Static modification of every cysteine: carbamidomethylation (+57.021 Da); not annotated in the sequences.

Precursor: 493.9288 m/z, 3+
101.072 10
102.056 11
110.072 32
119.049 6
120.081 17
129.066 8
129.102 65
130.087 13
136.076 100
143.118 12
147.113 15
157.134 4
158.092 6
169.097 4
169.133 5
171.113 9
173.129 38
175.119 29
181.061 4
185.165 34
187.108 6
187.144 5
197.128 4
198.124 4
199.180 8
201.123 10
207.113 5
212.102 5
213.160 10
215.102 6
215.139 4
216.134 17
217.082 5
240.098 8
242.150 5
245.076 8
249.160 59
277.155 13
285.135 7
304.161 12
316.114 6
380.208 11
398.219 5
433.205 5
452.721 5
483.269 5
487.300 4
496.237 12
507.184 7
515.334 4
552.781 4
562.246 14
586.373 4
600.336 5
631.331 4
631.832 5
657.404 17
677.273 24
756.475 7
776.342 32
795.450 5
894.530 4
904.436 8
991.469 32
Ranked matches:
1. YIVISKVDEEER (99%)
Mods: none
Calculated monoisotopic mass: 1478.7617 Da
Explained intensity: 59%
Source protein: Poly(A)-specific ribonuclease PARN (PARN, O95453)
Species: Homo sapiens
Neutral mass: 1478.765 Da
Residues the ladder does not order: Y1-I2
Assigned peaks: 102.056 -> imm E | 136.076 -> imm Y | 158.092 -> y1-NH3+ | 173.129 -> IS-CO internal | 175.119 -> y1+ | 185.165 -> IV-CO internal | 187.108 -> VD-CO internal | 198.124 -> SK-H2O internal | 201.123 -> IS internal | 213.160 -> IV internal | 215.102 -> VD internal | 216.134 -> SK internal | 217.082 -> DE-CO internal | 245.076 -> DE internal | 249.160 -> a2+ | 277.155 -> b2+ | 304.161 -> y2+ | 433.205 -> y3+ | 452.721 -> y7++ | 496.237 -> y8++ | 552.781 -> y9++ | 562.246 -> y4+ | 677.273 -> y5+ | 776.342 -> y6+ | 904.436 -> y7+ | 991.469 -> y8+

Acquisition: Species: Homo sapiens. Sample details: material: peripheral blood mononuclear cells; treatment: inflammatory stimulation plus dexamethasone; extract: nuclear proteins; method: Q Exactive LC-MS/MS. The protein sample was treated with trypsin for digestion. MS/MS fragmentation: HCD.